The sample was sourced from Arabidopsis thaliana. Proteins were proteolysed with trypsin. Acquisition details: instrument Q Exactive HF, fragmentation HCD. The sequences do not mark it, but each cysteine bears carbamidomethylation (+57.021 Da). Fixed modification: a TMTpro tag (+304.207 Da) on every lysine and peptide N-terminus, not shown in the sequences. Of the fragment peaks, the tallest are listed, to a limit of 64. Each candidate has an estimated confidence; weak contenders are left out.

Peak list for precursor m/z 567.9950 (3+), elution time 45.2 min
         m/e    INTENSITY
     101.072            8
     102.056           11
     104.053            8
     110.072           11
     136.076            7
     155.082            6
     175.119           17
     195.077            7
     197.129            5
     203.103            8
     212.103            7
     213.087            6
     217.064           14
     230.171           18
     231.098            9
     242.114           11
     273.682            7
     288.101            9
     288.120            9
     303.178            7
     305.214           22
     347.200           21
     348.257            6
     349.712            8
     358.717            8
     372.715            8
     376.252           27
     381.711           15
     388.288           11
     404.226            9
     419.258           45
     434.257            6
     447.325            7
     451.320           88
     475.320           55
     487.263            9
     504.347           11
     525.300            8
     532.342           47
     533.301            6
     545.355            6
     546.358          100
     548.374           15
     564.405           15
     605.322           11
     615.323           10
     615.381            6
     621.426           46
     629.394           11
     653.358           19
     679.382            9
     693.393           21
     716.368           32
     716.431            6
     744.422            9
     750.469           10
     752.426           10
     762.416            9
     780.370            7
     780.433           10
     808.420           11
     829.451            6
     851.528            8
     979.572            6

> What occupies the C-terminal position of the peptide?
Lysine, symbol K.

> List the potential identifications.
1. AVAM(+15.99)SATEGLK | 0.99

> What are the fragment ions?
451.320  y1
564.405  y2
621.426  y3
750.469  y4
376.252  b1
475.320  b2
546.358  b3
693.393  b4
605.322  y9-18^2
629.394  b4-64
716.431  b5-64
762.416  b5-18
348.257  a1
447.325  a2
203.103  internal-TE-28
213.087  internal-TE-18
231.098  internal-TE
288.120  internal-TEG
102.056  immonium E
104.053  immonium M
305.214  cleaved tag
Likely interfering peptide: NIM(+15.99)EITQM(+15.99)TGAR/3 at m/z 567.63, with y1 175.119, y3 303.178, y4 404.226, b2 532.342, b3 679.382, y7 780.370, b4 808.420